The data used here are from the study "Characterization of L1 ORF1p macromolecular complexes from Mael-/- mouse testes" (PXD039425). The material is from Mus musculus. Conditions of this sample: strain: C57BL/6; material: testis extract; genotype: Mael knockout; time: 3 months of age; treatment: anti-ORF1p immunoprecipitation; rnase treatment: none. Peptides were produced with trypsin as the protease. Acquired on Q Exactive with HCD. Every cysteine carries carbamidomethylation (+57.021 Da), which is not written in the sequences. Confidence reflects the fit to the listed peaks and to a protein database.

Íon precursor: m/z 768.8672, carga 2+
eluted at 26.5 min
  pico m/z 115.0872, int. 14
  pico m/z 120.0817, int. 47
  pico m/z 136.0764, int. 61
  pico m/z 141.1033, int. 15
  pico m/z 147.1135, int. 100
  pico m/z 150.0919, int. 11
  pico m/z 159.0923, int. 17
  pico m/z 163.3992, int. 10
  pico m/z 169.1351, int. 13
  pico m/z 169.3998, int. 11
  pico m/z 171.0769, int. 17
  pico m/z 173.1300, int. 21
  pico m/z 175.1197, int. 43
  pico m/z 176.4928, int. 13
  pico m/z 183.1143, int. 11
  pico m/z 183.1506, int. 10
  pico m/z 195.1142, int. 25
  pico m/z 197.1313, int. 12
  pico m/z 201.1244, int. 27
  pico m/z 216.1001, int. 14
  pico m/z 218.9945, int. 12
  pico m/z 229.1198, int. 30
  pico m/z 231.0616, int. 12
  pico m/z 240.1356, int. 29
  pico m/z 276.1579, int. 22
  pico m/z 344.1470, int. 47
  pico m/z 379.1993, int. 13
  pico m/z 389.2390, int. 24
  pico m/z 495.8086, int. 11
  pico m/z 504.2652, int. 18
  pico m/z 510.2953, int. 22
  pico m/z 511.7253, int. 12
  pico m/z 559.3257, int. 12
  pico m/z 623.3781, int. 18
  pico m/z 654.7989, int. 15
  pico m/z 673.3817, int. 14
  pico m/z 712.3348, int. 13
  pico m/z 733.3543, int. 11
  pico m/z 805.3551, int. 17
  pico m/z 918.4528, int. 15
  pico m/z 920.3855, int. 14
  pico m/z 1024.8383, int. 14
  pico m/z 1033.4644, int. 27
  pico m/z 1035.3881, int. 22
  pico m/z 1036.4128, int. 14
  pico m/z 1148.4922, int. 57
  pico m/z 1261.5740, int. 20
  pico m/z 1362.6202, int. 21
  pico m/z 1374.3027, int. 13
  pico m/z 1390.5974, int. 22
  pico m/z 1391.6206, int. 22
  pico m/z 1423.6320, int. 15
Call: IDDMSSRIDDLEK - 99%
Formula: C62H105N17O26S
Theoretical neutral mass: 1535.7137 Da
Error: +4.0 ppm
Explained intensity: 45%
Bond coverage: 9 of 12
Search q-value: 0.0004
Protein match: Heat shock factor-binding protein 1 (Hsbp1, Q9CQZ1)
Protein positions: 38-50
Species: Mus musculus
Marked peaks:
* 147.1135 = y1
* 201.1244 = a2
* 229.1198 = b2
* 231.0616 = int DD
* 276.1579 = y2
* 344.1470 = b3
* 389.2390 = y3
* 504.2652 = y4
* 654.7989 = y11++
* 712.3348 = y12++
* 805.3551 = b7
* 918.4528 = b8
* 1033.4644 = b9
* 1148.4922 = b10
* 1261.5740 = b11
* 1362.6202 = a12
* 1390.5974 = b12
* 1423.6320 = y12